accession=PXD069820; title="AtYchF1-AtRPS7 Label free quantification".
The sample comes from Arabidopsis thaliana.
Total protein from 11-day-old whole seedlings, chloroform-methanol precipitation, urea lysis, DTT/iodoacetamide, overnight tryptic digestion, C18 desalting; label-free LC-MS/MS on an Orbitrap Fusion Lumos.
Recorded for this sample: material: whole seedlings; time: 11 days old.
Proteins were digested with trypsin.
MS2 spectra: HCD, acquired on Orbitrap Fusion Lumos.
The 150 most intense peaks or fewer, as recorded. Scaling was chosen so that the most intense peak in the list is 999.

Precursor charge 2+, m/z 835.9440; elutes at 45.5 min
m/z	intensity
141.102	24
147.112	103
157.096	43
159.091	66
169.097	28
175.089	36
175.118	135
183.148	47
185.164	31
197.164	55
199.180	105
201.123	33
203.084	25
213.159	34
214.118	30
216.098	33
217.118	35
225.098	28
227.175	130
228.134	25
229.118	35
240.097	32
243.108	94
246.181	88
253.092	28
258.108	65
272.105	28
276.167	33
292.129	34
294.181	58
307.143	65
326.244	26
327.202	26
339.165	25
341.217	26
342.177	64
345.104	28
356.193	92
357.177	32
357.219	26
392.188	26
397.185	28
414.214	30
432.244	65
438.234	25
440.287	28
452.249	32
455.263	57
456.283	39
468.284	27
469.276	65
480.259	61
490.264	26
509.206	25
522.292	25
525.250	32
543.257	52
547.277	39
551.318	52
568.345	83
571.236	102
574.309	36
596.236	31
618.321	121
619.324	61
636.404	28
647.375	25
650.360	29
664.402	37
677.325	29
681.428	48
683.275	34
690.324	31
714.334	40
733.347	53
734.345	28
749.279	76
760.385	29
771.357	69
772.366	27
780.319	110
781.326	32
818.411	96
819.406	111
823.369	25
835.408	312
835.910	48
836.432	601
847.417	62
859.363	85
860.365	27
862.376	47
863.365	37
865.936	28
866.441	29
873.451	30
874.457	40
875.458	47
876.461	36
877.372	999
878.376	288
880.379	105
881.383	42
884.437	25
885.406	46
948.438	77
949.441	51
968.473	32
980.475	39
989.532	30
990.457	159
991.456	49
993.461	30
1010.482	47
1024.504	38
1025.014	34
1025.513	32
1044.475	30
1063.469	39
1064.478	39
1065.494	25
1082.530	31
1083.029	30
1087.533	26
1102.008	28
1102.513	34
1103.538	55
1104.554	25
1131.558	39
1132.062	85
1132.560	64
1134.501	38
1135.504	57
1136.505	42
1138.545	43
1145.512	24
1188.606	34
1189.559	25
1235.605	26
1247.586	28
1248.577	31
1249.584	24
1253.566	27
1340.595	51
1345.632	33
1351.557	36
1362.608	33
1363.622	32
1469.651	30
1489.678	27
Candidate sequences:
1. LIVNQLLPPSSSDC[Carbamidomethyl]K, 0.99
Mods: carbamidomethylation on C14; Intensity explained: 34%; Bonds covered: 11 of 14
Ion assignments:
mz,ion
147.11,y1+
307.14,y2+
509.21,y4+
596.24,y5+
780.32,y7+
877.37,y8+
990.46,y9+
1103.54,y10+
1345.63,y12+
227.18,b2+
326.24,b3+
440.29,b4+
568.35,b5+
681.43,b6+
859.36,y8-H2O+
551.32,b5-NH3+
664.40,b6-NH3+
199.18,a2+
327.20,internal IVN
342.18,internal VNQ
356.19,internal NQL
455.26,internal IVNQ
469.28,internal NQLL
571.24,internal PPSSSD
781.33,y7+ isotope
860.37,y8-H2O+ isotope
878.38,y8+ isotope
991.46,y9+ isotope